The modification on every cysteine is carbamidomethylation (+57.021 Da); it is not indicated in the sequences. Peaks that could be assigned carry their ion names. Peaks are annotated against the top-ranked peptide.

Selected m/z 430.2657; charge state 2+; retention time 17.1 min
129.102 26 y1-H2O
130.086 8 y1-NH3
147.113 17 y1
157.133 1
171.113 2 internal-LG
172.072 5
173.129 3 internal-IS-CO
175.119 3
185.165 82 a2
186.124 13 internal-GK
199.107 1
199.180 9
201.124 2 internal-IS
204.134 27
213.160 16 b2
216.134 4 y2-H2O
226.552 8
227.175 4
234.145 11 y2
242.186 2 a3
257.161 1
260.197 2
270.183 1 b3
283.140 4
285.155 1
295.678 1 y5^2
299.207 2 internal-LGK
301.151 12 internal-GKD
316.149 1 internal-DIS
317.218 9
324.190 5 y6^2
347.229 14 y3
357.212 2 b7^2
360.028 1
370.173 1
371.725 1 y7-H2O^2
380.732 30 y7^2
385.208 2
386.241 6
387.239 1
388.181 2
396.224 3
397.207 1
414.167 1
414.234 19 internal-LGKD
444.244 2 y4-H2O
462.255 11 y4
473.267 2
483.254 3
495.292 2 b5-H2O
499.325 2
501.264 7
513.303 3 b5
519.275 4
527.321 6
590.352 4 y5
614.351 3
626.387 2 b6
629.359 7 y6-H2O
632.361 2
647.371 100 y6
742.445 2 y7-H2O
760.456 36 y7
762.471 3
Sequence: VLGKDISK
Match probability: 99%
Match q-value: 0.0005; Protein's organism: Fervidobacterium pennivorans; Neutral mass: 858.517 Da; Order not fixed by the main ion series: none

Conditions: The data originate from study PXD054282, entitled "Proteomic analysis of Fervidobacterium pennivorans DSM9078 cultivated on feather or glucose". The biological source of the sample is Fervidobacterium pennivorans DSM 9078. Experimental condition: strain: DSM 9078; genome: CP003260. Protease: trypsin. The instrument was Orbitrap Exploris 480.